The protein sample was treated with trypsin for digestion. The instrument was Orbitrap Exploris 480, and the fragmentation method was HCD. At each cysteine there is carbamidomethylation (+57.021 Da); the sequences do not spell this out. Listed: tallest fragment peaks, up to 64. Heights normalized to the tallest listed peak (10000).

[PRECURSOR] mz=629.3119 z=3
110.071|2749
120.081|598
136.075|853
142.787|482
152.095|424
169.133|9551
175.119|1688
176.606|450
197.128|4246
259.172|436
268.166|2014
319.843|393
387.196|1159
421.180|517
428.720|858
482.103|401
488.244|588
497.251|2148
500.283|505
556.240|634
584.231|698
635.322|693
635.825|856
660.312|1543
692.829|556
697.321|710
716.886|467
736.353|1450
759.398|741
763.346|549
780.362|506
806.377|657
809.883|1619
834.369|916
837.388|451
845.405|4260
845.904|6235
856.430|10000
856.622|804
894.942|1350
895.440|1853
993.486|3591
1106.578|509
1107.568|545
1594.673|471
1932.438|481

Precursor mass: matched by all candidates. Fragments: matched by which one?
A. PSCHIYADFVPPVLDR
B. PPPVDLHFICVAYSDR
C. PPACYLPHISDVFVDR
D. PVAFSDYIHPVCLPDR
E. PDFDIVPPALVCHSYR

Best fit: D
In terms of matched b and y ions, the counts are 3 for A, 2 for B, 2 for C, 18 for D and 2 for E.

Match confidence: 0.99
Peak labels: y1 = 175.119, y3 = 387.196, y4 = 500.283, y5 = 660.312, y7 = 856.430, y7 2+ = 428.720, y8 = 993.486, y8 2+ = 497.251, y9 = 1106.578, y10 2+ = 635.322, y11 2+ = 692.829, y12 2+ = 736.353, y13 2+ = 809.883, y14 2+ = 845.405, y15 2+ = 894.942, b2 = 197.128, b3 = 268.166, b7 = 780.362, y8-H2O 2+ = 488.244, a2 = 169.133, immonium H = 110.071, immonium F = 120.081, immonium Y = 136.075, y10 2+ isotope = 635.825, y14 2+ isotope = 845.904, y15 2+ isotope = 895.440